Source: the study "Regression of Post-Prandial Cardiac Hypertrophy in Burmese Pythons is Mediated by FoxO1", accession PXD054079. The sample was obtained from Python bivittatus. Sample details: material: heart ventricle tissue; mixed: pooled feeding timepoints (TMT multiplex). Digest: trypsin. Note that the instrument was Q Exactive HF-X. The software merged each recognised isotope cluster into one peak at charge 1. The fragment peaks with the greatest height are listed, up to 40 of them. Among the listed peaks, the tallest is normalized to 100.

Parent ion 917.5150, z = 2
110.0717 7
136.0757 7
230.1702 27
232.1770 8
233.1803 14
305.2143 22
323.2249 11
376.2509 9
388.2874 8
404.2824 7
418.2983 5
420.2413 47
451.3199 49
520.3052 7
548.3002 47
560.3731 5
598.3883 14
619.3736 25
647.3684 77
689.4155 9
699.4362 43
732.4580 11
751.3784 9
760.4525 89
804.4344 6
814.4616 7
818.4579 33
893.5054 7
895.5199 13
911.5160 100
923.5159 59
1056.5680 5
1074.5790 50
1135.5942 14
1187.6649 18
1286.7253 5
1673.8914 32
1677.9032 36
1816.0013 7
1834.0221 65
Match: (+304.21)-DQVIYPDTFK(+304.21), probability 99%
Mods: a TMTpro tag on the N-terminus and a TMTpro tag on K10 | Monoisotopic mass: 1833.0169 Da | Explained intensity: 77% | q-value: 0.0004 | Protein: ATP-binding cassette sub-family D member 1 (ABCD1, A0A9F2QVR2) | Location: 565-574 | Neutral mass: 1833.015 Da | Order taken from the database: none
Peak labels: {"imm. Y": 136.0757, "cleaved tag": 305.2143, "b1": 420.2413, "y1": 451.3199, "a2": 520.3052, "b2": 548.3002, "y2": 598.3883, "a3": 619.3736, "b3": 647.3684, "y3": 699.4362, "a4": 732.4580, "b4": 760.4525, "y4": 814.4616, "y5-H2O": 893.5054, "a5": 895.5199, "y5": 911.5160, "b5": 923.5159, "y6-H2O": 1056.5680, "y6": 1074.5790, "b7": 1135.5942, "y7": 1187.6649, "y8": 1286.7253, "parent": 1834.0221}